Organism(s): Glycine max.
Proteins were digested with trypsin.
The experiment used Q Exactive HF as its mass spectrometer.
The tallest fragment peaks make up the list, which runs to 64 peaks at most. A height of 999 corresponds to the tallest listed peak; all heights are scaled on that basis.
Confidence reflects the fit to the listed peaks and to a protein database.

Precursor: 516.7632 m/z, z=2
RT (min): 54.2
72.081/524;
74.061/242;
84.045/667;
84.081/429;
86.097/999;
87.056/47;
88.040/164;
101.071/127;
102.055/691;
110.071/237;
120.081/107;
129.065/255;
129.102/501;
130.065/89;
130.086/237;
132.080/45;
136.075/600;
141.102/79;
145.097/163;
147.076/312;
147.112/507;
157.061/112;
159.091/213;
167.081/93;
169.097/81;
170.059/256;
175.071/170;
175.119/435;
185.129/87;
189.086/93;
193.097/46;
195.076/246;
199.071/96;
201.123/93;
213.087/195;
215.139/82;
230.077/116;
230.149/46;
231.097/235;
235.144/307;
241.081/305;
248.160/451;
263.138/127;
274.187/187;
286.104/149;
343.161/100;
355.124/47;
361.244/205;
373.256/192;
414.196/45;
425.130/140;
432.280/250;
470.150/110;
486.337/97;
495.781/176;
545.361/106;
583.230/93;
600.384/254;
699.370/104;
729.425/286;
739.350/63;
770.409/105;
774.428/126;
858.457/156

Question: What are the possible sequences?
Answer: EEDNLALTK
ID confidence: 99%

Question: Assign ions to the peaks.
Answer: 86.097 is immonium L/I; 102.055 is a1; 84.045 is immonium E-H2O; 147.112 is y1; 129.102 is y1-H2O; 248.160 is y2; 84.081 is immonium K-NH3; 241.081 is b2-H2O; 432.280 is y4; 74.061 is immonium T; 130.086 is y1-NH3; 231.097 is a2; 361.244 is y3; 88.040 is immonium D; 774.428 is y7; 470.150 is b4-H2O; 545.361 is y5; 343.161 is int DNL; 583.230 is b5-H2O; 87.056 is immonium N; 230.149 is y2-H2O; 414.196 is int DNLA

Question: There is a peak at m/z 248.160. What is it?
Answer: The ion at m/z 248.160 is y2, corresponding to the last 2 residues (TK), charge 1+.

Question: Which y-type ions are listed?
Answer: y1, y2, y3, y4, y5 and y7.